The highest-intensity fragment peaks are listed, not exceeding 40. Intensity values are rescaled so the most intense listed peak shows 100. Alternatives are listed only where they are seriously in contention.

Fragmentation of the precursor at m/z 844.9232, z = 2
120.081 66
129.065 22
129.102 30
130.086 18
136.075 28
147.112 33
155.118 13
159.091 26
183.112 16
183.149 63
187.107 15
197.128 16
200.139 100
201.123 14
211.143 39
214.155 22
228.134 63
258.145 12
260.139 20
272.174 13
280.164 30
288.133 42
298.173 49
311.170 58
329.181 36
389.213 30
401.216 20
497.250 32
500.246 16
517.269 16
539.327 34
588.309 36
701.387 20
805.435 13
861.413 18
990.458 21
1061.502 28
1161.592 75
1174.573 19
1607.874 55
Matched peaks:
y1 147.112
y3 389.213
y4 517.269
y5 588.309
y6 701.387
y7 861.413
y8 990.458
y9 1061.502
b2 228.134
b3 329.181
y1-H2O 129.102
y1-NH3 130.086
y2-NH3 258.145
y4-NH3 500.246
b3-H2O 311.170
b4-H2O 497.250
a2 200.139
int. TW-CO 260.139
int. TW 288.133
int. ITW 401.216
imm. W 159.091
Hits:
  NITWLAEC[+57.0215]IAQNQK: secure, 99%
Calculated monoisotopic mass: 1687.8352 Da
Share of listed intensity explained: 53%
Bonds covered: 10 of 13
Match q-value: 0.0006
Observed mass: 1687.832 Da
Residues whose order the peaks leave open: N1-I2, W4-L5, N12-Q13

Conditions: In terms of species, the sample is from Saccharomycopsis capsularis. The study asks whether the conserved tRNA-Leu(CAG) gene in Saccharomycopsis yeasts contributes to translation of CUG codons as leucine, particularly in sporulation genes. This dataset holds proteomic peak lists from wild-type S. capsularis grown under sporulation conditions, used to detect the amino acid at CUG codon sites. Recorded for this sample: strain: Y-17639; genotype: wild type; material: cells; medium: YM agar; time: 24 days; condition: sporulation. Peptides were produced with trypsin as the protease. The instrument was Q Exactive. Fragments with a clear isotope pattern were recalculated as singly charged ions.